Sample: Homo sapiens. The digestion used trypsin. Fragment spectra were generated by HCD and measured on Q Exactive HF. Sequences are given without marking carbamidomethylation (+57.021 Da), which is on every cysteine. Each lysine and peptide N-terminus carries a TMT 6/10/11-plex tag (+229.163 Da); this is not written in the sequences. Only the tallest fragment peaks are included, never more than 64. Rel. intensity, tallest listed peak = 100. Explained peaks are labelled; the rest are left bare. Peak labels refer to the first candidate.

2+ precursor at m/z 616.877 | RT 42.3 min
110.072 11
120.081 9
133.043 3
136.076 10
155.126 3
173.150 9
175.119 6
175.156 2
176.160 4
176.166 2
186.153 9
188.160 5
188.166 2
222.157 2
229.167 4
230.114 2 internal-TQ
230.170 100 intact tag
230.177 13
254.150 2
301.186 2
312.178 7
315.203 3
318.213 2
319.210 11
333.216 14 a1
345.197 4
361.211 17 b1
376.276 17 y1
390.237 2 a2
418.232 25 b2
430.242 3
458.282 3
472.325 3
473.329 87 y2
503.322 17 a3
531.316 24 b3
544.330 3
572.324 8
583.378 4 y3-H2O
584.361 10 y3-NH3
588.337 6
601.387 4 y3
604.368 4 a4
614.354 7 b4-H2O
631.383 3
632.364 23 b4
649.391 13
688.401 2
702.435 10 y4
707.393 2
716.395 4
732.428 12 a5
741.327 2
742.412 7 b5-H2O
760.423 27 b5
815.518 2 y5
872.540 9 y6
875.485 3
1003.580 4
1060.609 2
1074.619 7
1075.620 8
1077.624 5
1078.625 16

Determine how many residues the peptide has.
The peptide has 7 residues.

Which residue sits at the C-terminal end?
Lysine [K].

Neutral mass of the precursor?
1231.739 Da, i.e. (m/z − 1.00728) × 2.

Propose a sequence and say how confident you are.
MGLTQPK
Conf.: 99%

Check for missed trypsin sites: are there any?
No missed sites.